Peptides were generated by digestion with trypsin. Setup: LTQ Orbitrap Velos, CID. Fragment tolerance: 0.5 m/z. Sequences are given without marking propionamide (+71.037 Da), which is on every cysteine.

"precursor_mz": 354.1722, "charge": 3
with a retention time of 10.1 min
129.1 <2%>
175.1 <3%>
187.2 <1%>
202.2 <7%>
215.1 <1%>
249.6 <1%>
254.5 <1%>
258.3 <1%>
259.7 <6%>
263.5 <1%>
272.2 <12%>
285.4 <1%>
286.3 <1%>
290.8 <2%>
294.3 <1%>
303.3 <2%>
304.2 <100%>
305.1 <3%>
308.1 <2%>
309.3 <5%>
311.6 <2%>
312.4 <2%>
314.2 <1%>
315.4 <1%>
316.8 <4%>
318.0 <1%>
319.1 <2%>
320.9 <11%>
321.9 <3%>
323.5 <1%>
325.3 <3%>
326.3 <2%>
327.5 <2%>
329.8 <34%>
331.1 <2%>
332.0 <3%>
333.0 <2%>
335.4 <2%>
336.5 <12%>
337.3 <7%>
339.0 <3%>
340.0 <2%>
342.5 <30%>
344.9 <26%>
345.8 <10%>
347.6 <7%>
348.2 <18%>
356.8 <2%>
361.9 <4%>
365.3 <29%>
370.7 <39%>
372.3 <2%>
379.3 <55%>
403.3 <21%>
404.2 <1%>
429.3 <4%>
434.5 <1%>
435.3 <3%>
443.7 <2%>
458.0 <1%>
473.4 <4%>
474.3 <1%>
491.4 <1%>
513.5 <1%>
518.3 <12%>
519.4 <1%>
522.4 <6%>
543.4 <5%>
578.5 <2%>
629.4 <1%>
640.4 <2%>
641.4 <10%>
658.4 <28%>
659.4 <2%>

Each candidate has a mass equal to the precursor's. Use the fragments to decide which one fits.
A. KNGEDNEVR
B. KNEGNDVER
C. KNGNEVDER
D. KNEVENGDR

B; KNEGNDVER.

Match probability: 0.99
Peak identities: y1 at 175.1, y3++ at 202.2, y4++ at 259.7, b5++ at 272.2, y2 at 304.2, y5++ at 316.8, b6-H2O++ at 320.9, b6++ at 329.8, y6-H2O++ at 336.5, parent-H2O+++ at 348.2, b7++ at 379.3, y3 at 403.3, y3 isotope at 404.2, b4 at 429.3, y4 at 518.3, y4 isotope at 519.4, b5 at 543.4, b6 at 658.4, b6 isotope at 659.4